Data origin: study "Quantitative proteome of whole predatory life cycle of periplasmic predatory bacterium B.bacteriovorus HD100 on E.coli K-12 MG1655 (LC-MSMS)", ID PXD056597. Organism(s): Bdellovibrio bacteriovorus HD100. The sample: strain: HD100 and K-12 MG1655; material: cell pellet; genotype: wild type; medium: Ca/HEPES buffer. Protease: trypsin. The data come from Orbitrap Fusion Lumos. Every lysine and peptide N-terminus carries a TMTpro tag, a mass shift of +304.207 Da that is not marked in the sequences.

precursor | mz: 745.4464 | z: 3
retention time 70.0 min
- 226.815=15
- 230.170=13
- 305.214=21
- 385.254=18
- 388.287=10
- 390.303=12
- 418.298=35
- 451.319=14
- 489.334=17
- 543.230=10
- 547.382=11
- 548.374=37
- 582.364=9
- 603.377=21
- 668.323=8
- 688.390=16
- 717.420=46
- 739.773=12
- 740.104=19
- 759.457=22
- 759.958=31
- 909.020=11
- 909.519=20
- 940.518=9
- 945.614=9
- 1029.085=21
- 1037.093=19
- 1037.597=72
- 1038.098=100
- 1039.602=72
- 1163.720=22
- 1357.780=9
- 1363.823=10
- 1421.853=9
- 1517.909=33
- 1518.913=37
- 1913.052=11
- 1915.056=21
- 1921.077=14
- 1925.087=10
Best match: LANNPGSIFAQKPIR (99%)
Molecular formula: C89[13C]14H170N24[15N]4O26
Precursor error: -0.8 ppm
Intensity explained: 45%
Bonds covered: 7 of 14
Taxon: Bdellovibrio bacteriovorus
Neutral mass: 2233.317 Da
Peak identities:
b4: 717.420
y11 isotope: 1518.913
b1: 418.298
y11: 1517.909
y11 2+ isotope: 759.958
y11 2+: 759.457
y7: 1163.720
cleaved tag: 305.214
b3: 603.377
y14 2+ isotope: 909.519
precursor-NH3 3+ isotope: 740.104
y3: 385.254
b2: 489.334
precursor-NH3 3+: 739.773
a1: 390.303
y14 2+: 909.020
b7-H2O: 940.518
y5: 945.614
y7 2+: 582.364